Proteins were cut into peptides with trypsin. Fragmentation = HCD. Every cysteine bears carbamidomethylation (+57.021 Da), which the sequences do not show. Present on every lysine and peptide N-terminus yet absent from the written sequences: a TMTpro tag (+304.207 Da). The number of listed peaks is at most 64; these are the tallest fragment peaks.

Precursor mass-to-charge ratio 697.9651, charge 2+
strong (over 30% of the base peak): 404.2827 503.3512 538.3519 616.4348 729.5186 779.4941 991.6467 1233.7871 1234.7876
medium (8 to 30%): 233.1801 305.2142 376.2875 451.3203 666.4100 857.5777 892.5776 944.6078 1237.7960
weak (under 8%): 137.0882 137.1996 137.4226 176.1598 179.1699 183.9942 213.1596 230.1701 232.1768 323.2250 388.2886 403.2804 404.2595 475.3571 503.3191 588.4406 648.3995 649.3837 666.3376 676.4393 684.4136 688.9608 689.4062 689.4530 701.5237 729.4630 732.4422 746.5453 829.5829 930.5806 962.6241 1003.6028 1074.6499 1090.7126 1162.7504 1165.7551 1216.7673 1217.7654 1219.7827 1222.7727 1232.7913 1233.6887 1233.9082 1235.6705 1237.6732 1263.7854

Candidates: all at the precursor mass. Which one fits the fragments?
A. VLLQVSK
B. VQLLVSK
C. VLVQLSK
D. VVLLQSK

D
The b and y ions that match come to 6 for A, 6 for B, 8 for C and 12 for D.

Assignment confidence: firm, 99%
Annotation: 451.3203 is y1, 538.3519 is y2, 666.4100 is y3, 779.4941 is y4, 892.5776 is y5, 991.6467 is y6, 404.2827 is b1, 503.3512 is b2, 616.4348 is b3, 729.5186 is b4, 857.5777 is b5, 944.6078 is b6, 648.3995 is y3-H2O, 649.3837 is y3-NH3, 376.2875 is a1, 475.3571 is a2, 588.4406 is a3, 701.5237 is a4, 829.5829 is a5, 688.9608 is precursor-H2O^2, 689.4530 is precursor-NH3^2, 213.1596 is VL internal, 305.2142 is intact tag